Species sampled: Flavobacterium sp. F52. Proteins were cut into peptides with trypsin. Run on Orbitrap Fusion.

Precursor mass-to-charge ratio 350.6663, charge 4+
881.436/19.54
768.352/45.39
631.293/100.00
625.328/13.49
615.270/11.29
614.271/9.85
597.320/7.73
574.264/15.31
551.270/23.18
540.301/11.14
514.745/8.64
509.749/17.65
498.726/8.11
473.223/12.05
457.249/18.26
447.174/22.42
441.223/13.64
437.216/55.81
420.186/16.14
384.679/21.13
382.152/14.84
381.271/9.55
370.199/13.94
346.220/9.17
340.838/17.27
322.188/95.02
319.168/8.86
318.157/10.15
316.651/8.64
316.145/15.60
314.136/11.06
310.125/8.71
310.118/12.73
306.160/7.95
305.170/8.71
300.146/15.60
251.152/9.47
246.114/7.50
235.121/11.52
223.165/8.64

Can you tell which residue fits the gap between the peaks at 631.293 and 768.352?
That is a gap of 137.059, so it matches histidine (H) (residue mass 137.059).

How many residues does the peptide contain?
It has 11 residues.

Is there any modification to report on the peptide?
Yes, it is modified: oxidation on M3.

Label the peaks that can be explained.
y2 322.19, y3 437.22, y4 574.26, y5 631.29, y6 768.35, y6^2 384.68, y7 881.44, y7^2 441.22, y8^2 509.75, b2 235.12, b3 382.15, b5^2 316.65, y3-NH3 420.19, y5-NH3 614.27, b3-CH4SO 318.16, b8-H2O^2 473.22, internal-HL 251.15, internal-HGHD 447.17

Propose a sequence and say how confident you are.
HPM[Oxidation]HLHGHDFR - 99%

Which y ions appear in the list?
y2, y3, y4, y5, y6, y7 and y8.

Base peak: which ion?
m/z 631.293 is y5: the last 5 residues (GHDFR), charge 1+.

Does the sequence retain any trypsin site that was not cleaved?
The peptide contains none.

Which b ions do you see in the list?
b2, b3 and b5.